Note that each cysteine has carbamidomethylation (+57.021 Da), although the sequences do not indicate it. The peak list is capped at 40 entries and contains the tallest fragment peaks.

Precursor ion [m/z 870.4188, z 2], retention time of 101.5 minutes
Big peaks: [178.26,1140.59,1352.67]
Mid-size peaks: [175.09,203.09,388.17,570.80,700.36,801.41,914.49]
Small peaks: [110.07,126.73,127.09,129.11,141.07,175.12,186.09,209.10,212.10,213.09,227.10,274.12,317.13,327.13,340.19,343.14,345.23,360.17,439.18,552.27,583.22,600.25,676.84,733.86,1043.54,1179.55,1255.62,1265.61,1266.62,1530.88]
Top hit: AMANPDPEITPEEVAR
Confidence: almost certain
Intensity explained: 81%
Bonds covered: 11 of 15
Protein match: Malate dehydrogenase (Oxaloacetate-decarboxylating) protein (tme, Q2KD75)
Residues: 294-309
Organism: Rhizobium etli
Termini: one end was not made by the enzyme
Order not shown by the fragments: A1-M2, P11-E13, V14-A15
Marked peaks:
175.09	a2
175.12	y1
186.09	internal AN
203.09	b2
212.10	internal NP
213.09	internal PD
227.10	internal PE
274.12	b3
317.13	internal MAN
327.13	internal NPD
340.19	internal PEI
345.23	y3
360.17	a4
388.17	b4
439.18	internal PDPE
552.27	internal PDPEI
570.80	y10²⁺
583.22	b6-NH3
600.25	b6
676.84	y12²⁺
700.36	y6
733.86	y13²⁺
801.41	y7
914.49	y8
1043.54	y9
1140.59	y10
1255.62	y11
1352.67	y12

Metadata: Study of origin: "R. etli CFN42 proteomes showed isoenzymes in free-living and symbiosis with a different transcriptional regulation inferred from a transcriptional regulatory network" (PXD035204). This one is from Rhizobium etli CFN 42. Sample details: strain: CFN42; material: free-living cells; setting: free-living culture; time: 6 h growth; medium: minimal medium with ammonium chloride and succinate. The digest was prepared with trypsin. How were the spectra acquired? On LTQ, using HCD.